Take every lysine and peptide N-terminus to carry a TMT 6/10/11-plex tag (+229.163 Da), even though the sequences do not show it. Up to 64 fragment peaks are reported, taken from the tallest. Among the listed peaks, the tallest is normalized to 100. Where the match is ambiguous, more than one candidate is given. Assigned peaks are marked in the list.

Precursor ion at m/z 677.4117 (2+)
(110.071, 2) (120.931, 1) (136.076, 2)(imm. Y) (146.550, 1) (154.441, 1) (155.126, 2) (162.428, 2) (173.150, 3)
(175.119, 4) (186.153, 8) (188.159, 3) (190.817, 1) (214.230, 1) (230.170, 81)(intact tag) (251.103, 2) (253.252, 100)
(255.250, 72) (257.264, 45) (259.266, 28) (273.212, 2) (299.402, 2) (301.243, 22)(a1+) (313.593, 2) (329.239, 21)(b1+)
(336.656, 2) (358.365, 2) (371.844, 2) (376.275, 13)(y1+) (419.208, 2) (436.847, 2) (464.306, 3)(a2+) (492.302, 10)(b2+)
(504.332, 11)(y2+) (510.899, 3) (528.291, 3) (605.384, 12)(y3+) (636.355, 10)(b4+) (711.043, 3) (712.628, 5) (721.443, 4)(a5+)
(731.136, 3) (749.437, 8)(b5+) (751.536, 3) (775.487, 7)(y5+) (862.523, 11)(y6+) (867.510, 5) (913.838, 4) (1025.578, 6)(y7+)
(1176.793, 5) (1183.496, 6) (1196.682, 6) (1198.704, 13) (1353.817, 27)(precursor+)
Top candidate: VYSGLTQK - 99%
PTMs: only the fixed ones; Molecular formula: C56[13C]8H106N12[15N]2O17; Calculated monoisotopic mass: 1352.8069 Da; Share of listed intensity explained: 41%; Bond coverage: 7 of 7; Source protein: Long-chain-fatty-acid--CoA ligase (KIW84_025425, A0A9D5BD63); Residues: 328-335; Organism: Pisum sativum; Precursor neutral mass: 1352.809 Da; Order taken from the database: none

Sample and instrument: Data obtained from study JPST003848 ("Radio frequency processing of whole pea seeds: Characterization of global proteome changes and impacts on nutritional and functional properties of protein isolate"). Organism(s): Lathyrus oleraceus subsp. oleraceus. Yellow pea seeds were treated with radio frequency processing and the protein isolate was analysed by TMT-labelled global proteomics. Runs are fractions of two TMT plexes; the mixed conditions are labelled within each run. The enzyme used for digestion was trypsin. Acquired on Q Exactive.